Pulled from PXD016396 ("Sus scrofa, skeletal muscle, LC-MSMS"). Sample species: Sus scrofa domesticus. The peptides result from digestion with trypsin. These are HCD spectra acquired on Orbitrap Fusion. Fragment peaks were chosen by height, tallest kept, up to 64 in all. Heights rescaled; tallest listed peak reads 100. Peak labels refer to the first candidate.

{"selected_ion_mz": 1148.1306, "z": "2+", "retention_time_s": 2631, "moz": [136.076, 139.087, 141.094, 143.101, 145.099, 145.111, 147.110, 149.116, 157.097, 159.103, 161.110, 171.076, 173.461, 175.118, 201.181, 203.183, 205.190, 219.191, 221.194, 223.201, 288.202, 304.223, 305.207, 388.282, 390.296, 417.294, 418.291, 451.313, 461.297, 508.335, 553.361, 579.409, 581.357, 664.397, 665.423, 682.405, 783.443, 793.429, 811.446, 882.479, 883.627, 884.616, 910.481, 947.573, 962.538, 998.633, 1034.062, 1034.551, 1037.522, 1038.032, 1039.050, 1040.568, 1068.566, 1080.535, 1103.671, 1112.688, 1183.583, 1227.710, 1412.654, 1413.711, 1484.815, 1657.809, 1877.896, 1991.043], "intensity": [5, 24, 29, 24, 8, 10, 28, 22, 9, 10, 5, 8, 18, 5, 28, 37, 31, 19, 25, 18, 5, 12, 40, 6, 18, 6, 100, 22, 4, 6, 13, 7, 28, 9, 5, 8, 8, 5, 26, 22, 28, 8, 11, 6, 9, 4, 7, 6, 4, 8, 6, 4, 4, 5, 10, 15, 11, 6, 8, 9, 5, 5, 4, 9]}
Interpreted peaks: 136.076 Y immonium, 390.296 a1, 418.291 b1, 451.313 y1, 553.361 a2, 581.357 b2, 664.397 b3-H2O, 682.405 b3, 793.429 b4-H2O, 811.446 b4, 882.479 b5, 883.627 y2, 998.633 y3, 1040.568 a6, 1068.566 b6, 1112.688 y4, 1183.583 b7, 1227.710 y5, 1412.654 b9, 1484.815 y7
Likeliest peptide: (itraq8)-LYTEAWDNDK(itraq8)K(itraq8)
Confidence in the match: confident
Could also be: -
Chemical formula: C83[13C]21H163N24[15N]3O30; Matched intensity: 38%; Bonds covered: 10 of 10; Order taken from the database: none